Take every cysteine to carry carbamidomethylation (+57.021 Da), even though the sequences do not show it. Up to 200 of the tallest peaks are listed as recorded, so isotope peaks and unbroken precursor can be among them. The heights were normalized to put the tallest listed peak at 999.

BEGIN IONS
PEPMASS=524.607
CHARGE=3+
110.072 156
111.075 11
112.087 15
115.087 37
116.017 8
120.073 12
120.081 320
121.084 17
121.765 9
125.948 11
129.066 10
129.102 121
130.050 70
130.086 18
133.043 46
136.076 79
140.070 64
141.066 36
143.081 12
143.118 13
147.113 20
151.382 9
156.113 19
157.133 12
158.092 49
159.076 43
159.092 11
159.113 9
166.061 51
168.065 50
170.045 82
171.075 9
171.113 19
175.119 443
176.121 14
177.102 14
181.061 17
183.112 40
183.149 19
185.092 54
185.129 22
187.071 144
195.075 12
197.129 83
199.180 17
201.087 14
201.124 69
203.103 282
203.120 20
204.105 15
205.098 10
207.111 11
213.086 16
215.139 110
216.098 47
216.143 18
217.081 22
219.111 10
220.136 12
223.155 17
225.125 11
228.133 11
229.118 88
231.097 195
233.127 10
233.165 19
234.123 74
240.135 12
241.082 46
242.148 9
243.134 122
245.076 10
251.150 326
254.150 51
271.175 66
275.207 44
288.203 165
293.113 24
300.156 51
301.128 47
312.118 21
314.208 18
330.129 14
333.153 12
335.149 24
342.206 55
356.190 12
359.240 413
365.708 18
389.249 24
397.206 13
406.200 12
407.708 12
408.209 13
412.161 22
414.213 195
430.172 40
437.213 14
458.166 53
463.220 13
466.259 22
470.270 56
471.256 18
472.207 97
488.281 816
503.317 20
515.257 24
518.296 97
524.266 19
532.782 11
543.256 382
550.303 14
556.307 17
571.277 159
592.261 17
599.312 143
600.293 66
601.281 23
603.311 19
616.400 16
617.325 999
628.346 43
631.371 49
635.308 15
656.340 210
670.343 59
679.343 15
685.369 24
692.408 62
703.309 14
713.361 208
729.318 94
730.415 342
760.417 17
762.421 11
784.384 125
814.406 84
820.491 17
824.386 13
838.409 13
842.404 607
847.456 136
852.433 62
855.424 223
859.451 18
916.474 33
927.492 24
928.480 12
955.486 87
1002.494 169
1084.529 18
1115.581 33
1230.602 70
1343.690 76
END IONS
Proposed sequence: LHYEIGELEEALR (confident, 99%)
Modifications: none; Theoretical neutral mass: 1570.7991 Da; Share of listed intensity explained: 61%; Backbone bonds with an ion: 11 of 12; Source protein: J domain-containing protein (NEMVEDRAFT_v1g174406, A7SUB0); Residues: 186-198; Taxon: Nematostella vectensis; Observed mass: 1570.799 Da; Stretches of unproven order: L1-H2
Fragment assignments: imm H 110.072, imm H+i 111.075, imm R-17 112.087, imm Y 136.076, int. IG-28 143.118, int. AL-28 157.133, y1-17 158.092, int. GE-28 159.076, int. IG 171.113, y1 175.119, y1+i 176.121, int. AL 185.129, int. GE 187.071, int. EA 201.087, int. EI-28 215.139, int. EI-28+i 216.143, a2 223.155, int. EI-18 225.125, int. EI 243.134, b2 251.150, y2-17 271.175, y2 288.203, int. YE 293.113, int. EIG 300.156, int. HY 301.128, int. EEA-18 312.118, int. EEA 330.129, y3 359.240, y6(2+) 365.708, int. HYE-18 412.161, b3 414.213, int. HYE 430.172, int. YEIG 463.220, y4-18 470.270, y4-17 471.256, y4 488.281, a4 515.257, b4 543.256, y5-18 599.312, y5-17 600.293, y5 617.325, a5 628.346, b5 656.340, a6 685.369, b6 713.361, y6 730.415, a7 814.406, b7-18 824.386, b7 842.404, y7 859.451, y8 916.474, a8 927.492, b8 955.486, b9 1084.529

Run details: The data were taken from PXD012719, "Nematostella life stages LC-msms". The material is from Nematostella vectensis. Proteins were subjected to digestion with trypsin. Instrument of acquisition: Q Exactive. Where isotope peaks gave a fragment's charge, it was converted to its singly charged m/z.